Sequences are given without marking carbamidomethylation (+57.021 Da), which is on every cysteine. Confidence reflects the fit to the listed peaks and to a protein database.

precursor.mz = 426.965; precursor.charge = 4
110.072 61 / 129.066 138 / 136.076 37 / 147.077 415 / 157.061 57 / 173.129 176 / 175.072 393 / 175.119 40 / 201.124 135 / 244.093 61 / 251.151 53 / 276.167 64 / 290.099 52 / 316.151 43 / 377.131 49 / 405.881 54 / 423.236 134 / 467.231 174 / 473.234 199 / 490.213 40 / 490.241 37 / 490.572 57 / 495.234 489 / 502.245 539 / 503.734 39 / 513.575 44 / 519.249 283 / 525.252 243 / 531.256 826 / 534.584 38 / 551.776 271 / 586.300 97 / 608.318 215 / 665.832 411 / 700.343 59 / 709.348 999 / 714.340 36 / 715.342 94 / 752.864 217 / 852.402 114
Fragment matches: immonium H = 110.072 | immonium Y = 136.076 | internal SS-CO = 147.077 | internal SS-H2O = 157.061 | a2+ = 173.129 | internal SS = 175.072 | y1+ = 175.119 | b2+ = 201.124 | internal LH = 251.151 | y2+ = 276.167 | internal SSD = 290.099 | internal SDL = 316.151 | internal SSSD = 377.131 | y9+++ = 405.881 | y3+ = 423.236 | y11+++ = 473.234 | b5+ = 490.213 | y7++ = 495.234 | y12+++ = 502.245 | y13+++ = 531.256 | y8++ = 551.776 | y4+ = 586.300 | y9++ = 608.318 | y10++ = 665.832 | y11-H2O++ = 700.343 | y11++ = 709.348 | y5+ = 715.342 | y12++ = 752.864 | y6+ = 852.402
First choice: ISSSDLLHHEYFTR
Posterior probability: 99%
Modifications: none
Monoisotopic mass: 1703.8267 Da
Intensity explained: 85%
Bonds covered: 13 of 13
Order not shown by the fragments: none

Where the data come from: Conditions of this sample: run type: standard. Fragmented using HCD. Origin: chemical peptide synthesis.